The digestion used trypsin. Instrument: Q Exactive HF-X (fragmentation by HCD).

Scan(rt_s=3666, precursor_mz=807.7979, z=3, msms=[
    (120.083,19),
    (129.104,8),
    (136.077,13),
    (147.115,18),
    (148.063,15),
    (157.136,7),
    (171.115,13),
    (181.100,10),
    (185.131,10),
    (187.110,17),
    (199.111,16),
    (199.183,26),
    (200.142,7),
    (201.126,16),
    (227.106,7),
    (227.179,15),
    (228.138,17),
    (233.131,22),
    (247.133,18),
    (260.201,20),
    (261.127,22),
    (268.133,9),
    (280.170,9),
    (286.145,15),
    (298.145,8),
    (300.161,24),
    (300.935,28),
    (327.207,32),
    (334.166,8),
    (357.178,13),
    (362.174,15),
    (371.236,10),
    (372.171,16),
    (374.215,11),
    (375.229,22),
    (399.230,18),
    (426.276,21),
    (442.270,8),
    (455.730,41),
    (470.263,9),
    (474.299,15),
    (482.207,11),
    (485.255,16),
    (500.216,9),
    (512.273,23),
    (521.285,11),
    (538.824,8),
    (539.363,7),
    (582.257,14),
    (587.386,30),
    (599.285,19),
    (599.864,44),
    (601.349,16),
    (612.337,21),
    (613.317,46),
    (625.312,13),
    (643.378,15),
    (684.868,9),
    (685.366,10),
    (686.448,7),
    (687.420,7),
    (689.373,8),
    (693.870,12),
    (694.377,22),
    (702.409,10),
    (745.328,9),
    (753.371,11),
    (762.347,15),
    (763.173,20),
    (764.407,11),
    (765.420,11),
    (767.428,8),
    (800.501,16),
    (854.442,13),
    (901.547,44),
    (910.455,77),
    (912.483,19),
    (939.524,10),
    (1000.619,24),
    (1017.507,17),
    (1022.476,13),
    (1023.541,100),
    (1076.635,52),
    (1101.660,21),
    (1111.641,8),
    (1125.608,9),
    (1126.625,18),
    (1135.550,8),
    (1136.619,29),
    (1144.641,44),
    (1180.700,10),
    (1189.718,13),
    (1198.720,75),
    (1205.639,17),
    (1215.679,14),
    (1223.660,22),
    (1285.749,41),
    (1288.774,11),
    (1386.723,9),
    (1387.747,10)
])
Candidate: YAHIQPEAIISPTVTNVLVDLK
Estimated confidence: 0.99
Close rivals: none close
Chemical formula: C111H181N27O33; Theoretical neutral mass: 2420.3315 Da; Mass error: +16.7 ppm; Cleavages seen: 17 of 21; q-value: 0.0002; Protein: DEAD-box ATP-dependent RNA helicase CshB (cshB, A0A1D2K914); Position in protein: 208-229; Species: Brochothrix thermosphacta; Stretches of unproven order: Y1-H3, P6-A8
Identified fragments:
| m/z | ion |
|---|---|
| 147.115 | y1+ |
| 260.201 | y2+ |
| 375.229 | y3+ |
| 474.299 | y4+ |
| 587.386 | y5+ |
| 686.448 | y6+ |
| 800.501 | y7+ |
| 901.547 | y8+ |
| 1000.619 | y9+ |
| 1101.660 | y10+ |
| 1198.720 | y11+ |
| 599.864 | y11++ |
| 1285.749 | y12+ |
| 643.378 | y12++ |
| 372.171 | b3+ |
| 485.255 | b4+ |
| 613.317 | b5+ |
| 910.455 | b8+ |
| 455.730 | b8++ |
| 1023.541 | b9+ |
| 512.273 | b9++ |
| 1136.619 | b10+ |
| 1223.660 | b11+ |
| 612.337 | b11++ |
| 129.104 | y1-H2O+ |
| 442.270 | y8-H2O++ |
| 1180.700 | y11-H2O+ |
| 1205.639 | b11-H2O+ |
| 157.136 | internal-AI-CO |
| 171.115 | internal-PT-CO |
| 181.100 | internal-PT-H2O |
| 185.131 | internal-AI |
| 199.111 | internal-PT |
| 199.183 | internal-II-CO |
| 201.126 | internal-IS |
| 227.106 | internal-PE |
| 227.179 | internal-II |
| 268.133 | internal-SPT-H2O |
| 286.145 | internal-SPT |
| 298.145 | internal-PEA |
| 327.207 | internal-NVL |
| 399.230 | internal-ISPT |
| 426.276 | internal-NVLV |
| 136.077 | imm Y |
Probable second peptide in the scan: EGNQAVYPYLFSVE/2 at m/z 808.40, with y1+ 148.063, y2+ 247.133, y3+ 334.166, b5+ 500.216, b6+ 599.285, b7+ 762.347, y7+ 854.442, y8+ 1017.507, b9+ 1022.476, b10+ 1135.550